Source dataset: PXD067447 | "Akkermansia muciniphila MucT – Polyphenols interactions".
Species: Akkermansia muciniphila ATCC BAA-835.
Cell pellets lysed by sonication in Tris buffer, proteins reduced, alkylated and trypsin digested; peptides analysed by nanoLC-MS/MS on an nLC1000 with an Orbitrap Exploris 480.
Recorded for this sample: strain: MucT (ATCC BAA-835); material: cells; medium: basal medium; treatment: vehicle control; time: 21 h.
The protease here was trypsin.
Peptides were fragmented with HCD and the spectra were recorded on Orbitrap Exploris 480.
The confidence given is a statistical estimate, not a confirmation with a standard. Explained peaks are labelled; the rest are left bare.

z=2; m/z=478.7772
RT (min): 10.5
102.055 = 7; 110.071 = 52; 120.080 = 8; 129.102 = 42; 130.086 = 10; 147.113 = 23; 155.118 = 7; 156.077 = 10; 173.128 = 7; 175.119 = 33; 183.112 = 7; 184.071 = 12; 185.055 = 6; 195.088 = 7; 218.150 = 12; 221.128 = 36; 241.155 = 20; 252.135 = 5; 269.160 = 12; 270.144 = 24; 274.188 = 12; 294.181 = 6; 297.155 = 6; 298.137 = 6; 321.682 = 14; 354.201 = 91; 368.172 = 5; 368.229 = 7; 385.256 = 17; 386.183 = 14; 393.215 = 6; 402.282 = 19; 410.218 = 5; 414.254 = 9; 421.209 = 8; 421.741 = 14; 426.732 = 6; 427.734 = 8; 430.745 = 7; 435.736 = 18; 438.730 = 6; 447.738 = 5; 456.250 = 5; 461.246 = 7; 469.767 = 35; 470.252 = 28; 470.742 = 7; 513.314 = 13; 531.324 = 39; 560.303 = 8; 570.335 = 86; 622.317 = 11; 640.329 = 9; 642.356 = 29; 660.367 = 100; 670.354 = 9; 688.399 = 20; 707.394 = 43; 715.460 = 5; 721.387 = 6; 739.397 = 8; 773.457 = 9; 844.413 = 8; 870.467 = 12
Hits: no reliable match
Neutral mass: 955.540 Da